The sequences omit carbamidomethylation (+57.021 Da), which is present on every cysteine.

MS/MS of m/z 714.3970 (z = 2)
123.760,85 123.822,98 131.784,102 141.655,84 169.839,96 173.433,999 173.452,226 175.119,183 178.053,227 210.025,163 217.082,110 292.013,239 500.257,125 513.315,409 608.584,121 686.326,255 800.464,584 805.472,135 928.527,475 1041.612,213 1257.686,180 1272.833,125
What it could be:
1) VASELQSSLPLQR: 99%
Formula: C61H106N18O21; Calculated mass: 1426.7780 Da; Bond coverage: 6 of 12; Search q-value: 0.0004; Protein: Heat shock factor 2-binding protein (Hsf2bp, Q9D4G2); Organism: Mus musculus; Residues whose order the peaks leave open: V1-A2, S3-E4, S7-L9, P10-Q12
Fragment matches: y1 (175.119) | y4 (513.315) | y7 (800.464) | y8 (928.527) | y9 (1041.612) | y11 (1257.686)

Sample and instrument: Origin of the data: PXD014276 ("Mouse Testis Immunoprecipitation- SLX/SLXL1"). The sample was taken from Mus musculus. Immunoprecipitation of SLX/SLXL1 from mouse testis lysate followed by mass spectrometry. Testes from wild type, Slx knockout, Slxl1 knockout and double knockout males were compared to identify interacting proteins. Recorded for this sample: material: testis lysate; treatment: SLX/SLXL1 antibody immunoprecipitation. Digestion enzyme: trypsin. Fragmentation | HCD.